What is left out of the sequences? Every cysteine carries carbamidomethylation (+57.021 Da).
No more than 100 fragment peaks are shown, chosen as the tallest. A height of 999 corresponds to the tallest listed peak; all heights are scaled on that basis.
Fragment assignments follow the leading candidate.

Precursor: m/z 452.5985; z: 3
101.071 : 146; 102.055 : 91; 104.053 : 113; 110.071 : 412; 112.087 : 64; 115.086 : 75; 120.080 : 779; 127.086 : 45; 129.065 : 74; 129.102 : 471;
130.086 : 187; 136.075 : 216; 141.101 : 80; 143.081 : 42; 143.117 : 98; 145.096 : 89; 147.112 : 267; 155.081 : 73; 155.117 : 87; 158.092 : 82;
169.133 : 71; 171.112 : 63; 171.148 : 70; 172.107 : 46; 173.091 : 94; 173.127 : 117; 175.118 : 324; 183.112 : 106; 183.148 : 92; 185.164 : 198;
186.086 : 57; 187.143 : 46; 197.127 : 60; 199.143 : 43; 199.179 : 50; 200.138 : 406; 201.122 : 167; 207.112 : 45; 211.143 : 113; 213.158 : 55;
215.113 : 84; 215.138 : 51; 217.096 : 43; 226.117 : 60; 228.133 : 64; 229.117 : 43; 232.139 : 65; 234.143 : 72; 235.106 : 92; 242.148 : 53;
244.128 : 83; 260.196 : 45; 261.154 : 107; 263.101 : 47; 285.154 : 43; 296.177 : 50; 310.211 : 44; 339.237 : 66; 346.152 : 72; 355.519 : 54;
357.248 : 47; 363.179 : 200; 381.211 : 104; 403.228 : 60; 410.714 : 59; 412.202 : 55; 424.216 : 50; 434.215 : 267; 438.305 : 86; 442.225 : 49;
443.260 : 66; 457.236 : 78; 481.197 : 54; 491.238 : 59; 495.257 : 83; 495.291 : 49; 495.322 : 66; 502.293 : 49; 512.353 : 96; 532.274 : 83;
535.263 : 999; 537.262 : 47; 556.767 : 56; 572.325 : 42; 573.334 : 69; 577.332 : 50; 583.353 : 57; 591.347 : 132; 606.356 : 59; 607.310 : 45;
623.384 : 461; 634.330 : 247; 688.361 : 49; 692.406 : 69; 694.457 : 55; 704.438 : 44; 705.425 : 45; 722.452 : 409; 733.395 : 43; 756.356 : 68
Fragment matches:
mz,ion
101.071,imm(Q)
104.053,imm(M)
112.087,imm(R-NH3)
158.092,y1-NH3
175.118,y1
211.143,b4-NH3++
215.113,y2-NH3
232.139,y2
285.154,internal VGQ
310.211,internal PIV
339.237,b3
346.152,y3-NH3
363.179,y3
434.215,y4
438.305,b4
495.291,internal PIVGQ
495.322,b5
535.263,y5
606.356,b6-NH3
623.384,b6
634.330,y6
694.457,a7
704.438,b7-H2O
705.425,b7-NH3
722.452,b7
733.395,y7
Shortlist:
* KPIVGQVVTAMGR: secure
PTMs: none | Formula: C59H106N18O16S | Theoretical neutral mass: 1354.7755 Da | Error: -1.3 ppm | From protein: Paxillin (PXN, A0A671UFL9) | Location: 802-814 | Neutral mass: 1354.774 Da | Residues whose order the peaks leave open: K1-I3

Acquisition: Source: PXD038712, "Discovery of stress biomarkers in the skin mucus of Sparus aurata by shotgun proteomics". Taxon: Sparus aurata. Sample details: material: skin mucus; treatment: hypoxia. Digestion protease: trypsin. Instrument for these spectra: Q Exactive.